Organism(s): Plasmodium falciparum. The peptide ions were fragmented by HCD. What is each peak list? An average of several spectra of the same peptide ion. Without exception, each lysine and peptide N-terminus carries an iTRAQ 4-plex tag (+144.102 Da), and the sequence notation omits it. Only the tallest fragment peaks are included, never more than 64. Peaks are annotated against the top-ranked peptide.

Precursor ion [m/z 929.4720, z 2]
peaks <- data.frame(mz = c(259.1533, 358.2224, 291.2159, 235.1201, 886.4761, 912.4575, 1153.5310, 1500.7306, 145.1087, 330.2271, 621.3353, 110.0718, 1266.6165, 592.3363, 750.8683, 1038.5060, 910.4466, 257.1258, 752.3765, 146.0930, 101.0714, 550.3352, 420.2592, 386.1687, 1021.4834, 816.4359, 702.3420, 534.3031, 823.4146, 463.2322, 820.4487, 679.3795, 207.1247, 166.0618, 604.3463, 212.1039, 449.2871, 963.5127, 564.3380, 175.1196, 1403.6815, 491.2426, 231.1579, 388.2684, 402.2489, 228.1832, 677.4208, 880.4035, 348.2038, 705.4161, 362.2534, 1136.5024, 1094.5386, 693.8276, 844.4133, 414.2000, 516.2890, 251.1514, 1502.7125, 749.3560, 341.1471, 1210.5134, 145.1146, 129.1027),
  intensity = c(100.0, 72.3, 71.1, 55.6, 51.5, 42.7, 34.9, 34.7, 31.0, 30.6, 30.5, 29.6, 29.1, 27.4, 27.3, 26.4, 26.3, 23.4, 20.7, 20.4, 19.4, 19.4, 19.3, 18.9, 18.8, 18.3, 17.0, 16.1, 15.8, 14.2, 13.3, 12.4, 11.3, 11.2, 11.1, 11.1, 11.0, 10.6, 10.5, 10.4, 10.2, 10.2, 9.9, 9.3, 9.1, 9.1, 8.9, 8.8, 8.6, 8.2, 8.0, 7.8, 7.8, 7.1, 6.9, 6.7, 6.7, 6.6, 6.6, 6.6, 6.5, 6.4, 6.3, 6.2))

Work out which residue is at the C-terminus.
The residue is lysine (K).

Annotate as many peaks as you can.
y1 = 291.2159 | y2 = 420.2592 | y3 = 534.3031 | y4 = 621.3353 | y5 = 752.3765 | y6 = 823.4146 | y7 = 910.4466 | y8 = 1038.5060 | y9 = 1153.5310 | y10 = 1266.6165 | y11 = 1403.6815 | y11^2 = 702.3420 | y12 = 1500.7306 | y12^2 = 750.8683 | b1 = 259.1533 | b2 = 358.2224 | b4 = 592.3363 | b5 = 705.4161 | b6 = 820.4487 | y2-H2O = 402.2489 | y3-H2O = 516.2890 | y8-NH3 = 1021.4834 | y9-NH3 = 1136.5024 | y11-NH3^2 = 693.8276 | a1 = 231.1579 | a2 = 330.2271 | a4 = 564.3380 | a5 = 677.4208 | PH-CO internal = 207.1247 | PH internal = 235.1201 | HL internal = 251.1514 | PHL internal = 348.2038 | PHLD internal = 463.2322 | Q immonium = 101.0714 | H immonium = 110.0718 | intact tag = 145.1087

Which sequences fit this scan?
  NVPHLDQSAMSNEK (near certain)

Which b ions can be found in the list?
b1, b2, b4, b5 and b6.